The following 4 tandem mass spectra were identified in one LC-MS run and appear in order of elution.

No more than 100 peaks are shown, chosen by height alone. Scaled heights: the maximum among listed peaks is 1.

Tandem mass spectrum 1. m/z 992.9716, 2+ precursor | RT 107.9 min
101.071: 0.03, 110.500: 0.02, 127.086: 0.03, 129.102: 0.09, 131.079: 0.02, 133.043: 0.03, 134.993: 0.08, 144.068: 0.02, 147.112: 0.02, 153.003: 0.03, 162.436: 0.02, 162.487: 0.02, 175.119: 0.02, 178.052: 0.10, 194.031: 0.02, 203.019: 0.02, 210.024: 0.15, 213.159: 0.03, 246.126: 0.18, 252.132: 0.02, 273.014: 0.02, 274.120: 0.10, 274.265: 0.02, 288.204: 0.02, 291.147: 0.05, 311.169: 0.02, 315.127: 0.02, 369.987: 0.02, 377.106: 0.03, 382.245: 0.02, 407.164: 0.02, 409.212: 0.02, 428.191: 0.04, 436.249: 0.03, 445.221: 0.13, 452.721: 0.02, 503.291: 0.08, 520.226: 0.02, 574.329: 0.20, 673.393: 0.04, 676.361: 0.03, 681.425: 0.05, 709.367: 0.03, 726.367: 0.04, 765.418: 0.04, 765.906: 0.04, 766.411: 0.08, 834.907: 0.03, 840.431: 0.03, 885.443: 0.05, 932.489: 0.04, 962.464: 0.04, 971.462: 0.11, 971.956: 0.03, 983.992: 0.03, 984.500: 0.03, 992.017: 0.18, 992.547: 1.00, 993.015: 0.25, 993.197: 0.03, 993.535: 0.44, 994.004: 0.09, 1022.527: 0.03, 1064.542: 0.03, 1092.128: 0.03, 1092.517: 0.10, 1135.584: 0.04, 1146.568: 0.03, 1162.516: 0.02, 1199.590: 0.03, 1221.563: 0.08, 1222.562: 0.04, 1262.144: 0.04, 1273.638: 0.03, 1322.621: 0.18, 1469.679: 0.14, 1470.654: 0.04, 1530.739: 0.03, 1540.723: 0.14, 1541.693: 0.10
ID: [Carbamyl]-C[Carbamidomethyl]IKAFTEC[Carbamidomethyl]C[Carbamidomethyl]VVASQLR (0.95)
Precursor error: -2.1 ppm
Intensity explained: 24%
Identified fragments: imm Q (101.071) | imm C(cam) (133.043) | y1 (175.119) | y2 (288.204) | b3-NH3 (428.191) | b3 (445.221) | y4 (503.291) | y5 (574.329) | y6 (673.393) | y14²⁺ (834.907) | y8 (932.489) | y9 (1092.517) | y10 (1221.563) | y10 13C (1222.562) | y11 (1322.621) | y12 (1469.679) | y13 (1540.723)

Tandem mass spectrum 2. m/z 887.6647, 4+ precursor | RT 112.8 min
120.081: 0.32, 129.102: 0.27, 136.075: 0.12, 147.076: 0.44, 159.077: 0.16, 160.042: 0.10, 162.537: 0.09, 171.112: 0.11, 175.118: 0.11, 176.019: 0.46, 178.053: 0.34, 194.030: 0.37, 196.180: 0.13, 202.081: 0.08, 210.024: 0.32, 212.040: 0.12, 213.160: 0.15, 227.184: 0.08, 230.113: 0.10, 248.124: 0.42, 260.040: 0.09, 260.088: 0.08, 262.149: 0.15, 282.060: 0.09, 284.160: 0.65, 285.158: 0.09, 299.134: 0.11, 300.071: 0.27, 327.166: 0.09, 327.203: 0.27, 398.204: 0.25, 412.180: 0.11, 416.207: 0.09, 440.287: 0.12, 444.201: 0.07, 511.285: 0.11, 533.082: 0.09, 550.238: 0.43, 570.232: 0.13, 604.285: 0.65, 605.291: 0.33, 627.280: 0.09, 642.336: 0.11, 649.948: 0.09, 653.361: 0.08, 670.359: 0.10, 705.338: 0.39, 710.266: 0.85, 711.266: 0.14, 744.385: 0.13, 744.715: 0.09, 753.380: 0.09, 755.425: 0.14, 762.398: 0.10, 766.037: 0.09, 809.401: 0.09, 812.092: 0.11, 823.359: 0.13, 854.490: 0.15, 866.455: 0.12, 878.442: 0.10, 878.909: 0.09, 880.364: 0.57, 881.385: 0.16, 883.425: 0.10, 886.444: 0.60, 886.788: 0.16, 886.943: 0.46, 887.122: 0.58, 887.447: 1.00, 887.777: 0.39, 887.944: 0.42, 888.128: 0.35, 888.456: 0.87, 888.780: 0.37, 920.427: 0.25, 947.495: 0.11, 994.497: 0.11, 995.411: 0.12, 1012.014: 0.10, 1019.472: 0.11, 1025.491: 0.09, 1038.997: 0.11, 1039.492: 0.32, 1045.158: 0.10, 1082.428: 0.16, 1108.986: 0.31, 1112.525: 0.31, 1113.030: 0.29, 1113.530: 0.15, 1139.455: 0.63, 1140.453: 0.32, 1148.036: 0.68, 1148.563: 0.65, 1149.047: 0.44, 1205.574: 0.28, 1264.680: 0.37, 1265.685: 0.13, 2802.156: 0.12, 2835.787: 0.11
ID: TGASVLNKWQMNPYDRGSAFAIGSDGLC[Carbamidomethyl]C[Carbamidomethyl]QSR picked at isotope +1 (0.90)
Intensity explained: 33%
Identified fragments: imm F (120.081) | imm Y (136.075) | b2 (159.077) | y1 (175.118) | b3 (230.113) | internal GSD (260.088) | y2 (262.149) | b4-H2O (299.134) | internal VLN (327.203) | b5-H2O (398.204) | y6²⁺ (412.180) | b5 (416.207) | b6-H2O (511.285) | y4 (550.238) | y10²⁺ (570.232) | b13-H2O²⁺ (705.338) | y5 (710.266) | y5 13C (711.266) | y6 (823.359) | y7 (880.364) | y8 (995.411) | b19²⁺ (1038.997) | b19²⁺ 13C (1039.492) | y9 (1082.428) | y20²⁺ (1108.986) | b20²⁺ (1112.525) | b20²⁺ 13C (1113.030) | b20²⁺ 13C2 (1113.530) | y10 (1139.455) | y10 13C (1140.453) | b21²⁺ (1148.036)

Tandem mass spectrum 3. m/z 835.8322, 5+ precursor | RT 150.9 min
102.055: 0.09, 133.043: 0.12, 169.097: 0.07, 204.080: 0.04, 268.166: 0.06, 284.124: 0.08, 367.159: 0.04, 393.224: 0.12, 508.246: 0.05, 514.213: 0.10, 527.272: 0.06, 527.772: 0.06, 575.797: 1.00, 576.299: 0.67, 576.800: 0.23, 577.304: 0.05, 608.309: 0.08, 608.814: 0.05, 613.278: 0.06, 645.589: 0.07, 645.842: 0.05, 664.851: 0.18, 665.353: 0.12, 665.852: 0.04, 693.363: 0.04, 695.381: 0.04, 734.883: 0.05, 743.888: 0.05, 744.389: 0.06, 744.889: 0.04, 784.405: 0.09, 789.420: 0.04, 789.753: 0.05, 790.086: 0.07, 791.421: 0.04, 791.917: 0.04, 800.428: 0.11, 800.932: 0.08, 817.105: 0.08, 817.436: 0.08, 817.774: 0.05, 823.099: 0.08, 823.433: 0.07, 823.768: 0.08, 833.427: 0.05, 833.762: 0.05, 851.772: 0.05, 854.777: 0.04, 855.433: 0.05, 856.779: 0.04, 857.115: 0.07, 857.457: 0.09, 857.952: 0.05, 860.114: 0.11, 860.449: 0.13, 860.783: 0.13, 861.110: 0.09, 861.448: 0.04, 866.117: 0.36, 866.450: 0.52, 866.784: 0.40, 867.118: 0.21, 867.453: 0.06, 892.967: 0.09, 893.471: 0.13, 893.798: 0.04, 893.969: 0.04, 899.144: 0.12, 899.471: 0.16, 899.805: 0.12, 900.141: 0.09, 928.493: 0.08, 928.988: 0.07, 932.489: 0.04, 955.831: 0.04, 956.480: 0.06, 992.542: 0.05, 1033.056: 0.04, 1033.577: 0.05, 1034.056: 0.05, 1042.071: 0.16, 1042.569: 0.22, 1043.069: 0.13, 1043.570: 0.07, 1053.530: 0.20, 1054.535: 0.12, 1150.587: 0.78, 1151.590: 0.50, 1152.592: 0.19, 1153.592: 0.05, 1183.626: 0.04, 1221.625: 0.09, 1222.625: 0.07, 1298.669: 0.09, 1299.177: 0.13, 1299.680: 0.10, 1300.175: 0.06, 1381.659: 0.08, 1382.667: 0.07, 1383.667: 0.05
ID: MN[Deamidated]GRKQSLGELIGTLNAAKVPADTEVVC[Carbamidomethyl]APPTAYIDFAR (0.90); or MNGRKQ[Deamidated]SLGELIGTLNAAKVPADTEVVC[Carbamidomethyl]APPTAYIDFAR (0.10)
Precursor error: +1.3 ppm
Intensity explained: 86%
Identified fragments, taking the likeliest candidate: imm E (102.055) | imm C(cam) (133.043) | internal PA (169.097) | internal VPA (268.166) | internal PAD (284.124) | y3 (393.224) | y4 (508.246) | internal PADTE (514.213) | y9²⁺ (527.272) | y9²⁺ 13C (527.772) | y10²⁺ (575.797) | y10²⁺ 13C (576.299) | y10²⁺ 13C2 (576.800) | y10²⁺ 13C3 (577.304) | b11²⁺ (608.309) | b11²⁺ 13C (608.814) | internal PADTEV (613.278) | b12²⁺ (664.851) | b12²⁺ 13C (665.353) | b12²⁺ 13C2 (665.852) | b13²⁺ (693.363) | b14-H2O²⁺ (734.883) | b14²⁺ (743.888) | b14²⁺ 13C (744.389) | b14²⁺ 13C2 (744.889) | y6 (784.405) | b23³⁺ (789.420) | b23³⁺ 13C (789.753) | b23³⁺ 13C2 (790.086) | b15-H2O²⁺ (791.421) | b15-H2O²⁺ 13C (791.917) | b15²⁺ (800.428) | b15²⁺ 13C (800.932) | b24³⁺ (823.099) | b24³⁺ 13C (823.433) | b24³⁺ 13C2 (823.768) | y7 (855.433) | b25³⁺ (866.117) | b25³⁺ 13C (866.450) | b25³⁺ 13C2 (866.784) | b25³⁺ 13C3 (867.118) | b17²⁺ (892.967) | b17²⁺ 13C (893.471) | b17²⁺ 13C2 (893.969) | b26³⁺ (899.144) | b26³⁺ 13C (899.471) | b26³⁺ 13C2 (899.805) | b26³⁺ 13C3 (900.141) | b18²⁺ (928.493) | b18²⁺ 13C (928.988) | y8 (956.480) | b19²⁺ (992.542) | b20-H2O²⁺ (1033.056) | b20²⁺ (1042.071) | b20²⁺ 13C (1042.569) | b20²⁺ 13C2 (1043.069) | b20²⁺ 13C3 (1043.570) | y9 (1053.530) | y9 13C (1054.535) | y10 (1150.587) | y10 13C (1151.590) | y10 13C2 (1152.592) | y10 13C3 (1153.592) | b23²⁺ (1183.626) | y11 (1221.625) | y11 13C (1222.625) | b25²⁺ (1298.669) | b25²⁺ 13C (1299.177) | b25²⁺ 13C2 (1299.680) | b25²⁺ 13C3 (1300.175) | y12 (1381.659) | y12 13C (1382.667) | y12 13C2 (1383.667)

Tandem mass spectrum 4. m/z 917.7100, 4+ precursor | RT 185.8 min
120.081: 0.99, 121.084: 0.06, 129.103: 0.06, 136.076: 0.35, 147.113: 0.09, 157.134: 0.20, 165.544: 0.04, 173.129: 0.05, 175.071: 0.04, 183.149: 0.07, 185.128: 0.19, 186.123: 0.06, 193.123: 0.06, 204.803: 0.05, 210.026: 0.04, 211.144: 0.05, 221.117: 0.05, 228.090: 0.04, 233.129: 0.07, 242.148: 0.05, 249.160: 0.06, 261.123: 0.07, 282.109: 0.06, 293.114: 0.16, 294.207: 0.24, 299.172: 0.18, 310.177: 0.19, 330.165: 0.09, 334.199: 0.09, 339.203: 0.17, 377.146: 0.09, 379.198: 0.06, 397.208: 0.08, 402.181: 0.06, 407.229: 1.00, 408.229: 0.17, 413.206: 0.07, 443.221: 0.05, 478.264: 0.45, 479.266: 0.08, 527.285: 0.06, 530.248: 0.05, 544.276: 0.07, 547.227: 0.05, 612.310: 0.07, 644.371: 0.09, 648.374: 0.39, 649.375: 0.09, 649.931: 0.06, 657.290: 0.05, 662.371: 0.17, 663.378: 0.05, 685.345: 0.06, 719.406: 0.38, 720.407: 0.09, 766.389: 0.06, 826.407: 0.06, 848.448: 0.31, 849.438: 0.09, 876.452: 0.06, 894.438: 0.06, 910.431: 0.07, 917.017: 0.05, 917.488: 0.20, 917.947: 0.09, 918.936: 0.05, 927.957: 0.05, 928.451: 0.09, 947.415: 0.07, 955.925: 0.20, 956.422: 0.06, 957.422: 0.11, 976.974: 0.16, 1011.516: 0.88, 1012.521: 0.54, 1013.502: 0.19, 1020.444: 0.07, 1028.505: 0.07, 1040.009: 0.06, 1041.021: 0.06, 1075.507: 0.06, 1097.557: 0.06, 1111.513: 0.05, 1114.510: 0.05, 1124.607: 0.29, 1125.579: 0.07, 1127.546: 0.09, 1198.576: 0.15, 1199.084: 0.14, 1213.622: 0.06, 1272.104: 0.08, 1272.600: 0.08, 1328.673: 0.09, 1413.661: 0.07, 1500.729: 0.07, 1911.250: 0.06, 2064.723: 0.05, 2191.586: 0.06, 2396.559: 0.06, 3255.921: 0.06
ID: DSPIQC[Carbamidomethyl]IQAIAENRADAVTLDGGFIYEAGLAPYK picked at isotope +1 (0.90)
Intensity explained: 67%
Identified fragments: imm F (120.081) | imm F 13C (121.084) | y1-H2O (129.103) | imm Y (136.076) | y1 (147.113) | internal AI-CO (157.134) | a2 (175.071) | internal PI-CO (183.149) | internal AI (185.128) | internal PI (211.144) | internal PY-CO (233.129) | internal IQ (242.148) | internal PY (261.123) | b3-H2O (282.109) | internal YE (293.114) | y2 (310.177) | internal TLD (330.165) | internal PIQ (339.203) | internal DGGF (377.146) | internal IQC[Carbamidomethyl] (402.181) | y3 (407.229) | y3 13C (408.229) | b4 (413.206) | y4 (478.264) | y4 13C (479.266) | y6 (648.374) | y6 13C (649.375) | y7 (719.406) | y7 13C (720.407) | y8 (848.448) | y16-NH3²⁺ (849.438) | b18²⁺ (976.974) | y9 (1011.516) | y9 13C (1012.521) | b20-NH3²⁺ (1075.507) | y10 (1124.607) | b23²⁺ (1198.576) | b23²⁺ 13C (1199.084) | b24²⁺ (1272.104) | b24²⁺ 13C (1272.600) | y12 (1328.673) | y14 (1500.729)

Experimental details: Organism: Homo sapiens. UPS1 standard protein mixture spiked at 100, 300 or 600 fmol; shotgun LC-MS/MS on a Q Exactive. Sample details: material: UPS1 protein standard spike-in; dose: 600 fmol UPS1; method: Q Exactive shotgun LC-MS/MS. Cleaved with trypsin. These are HCD spectra.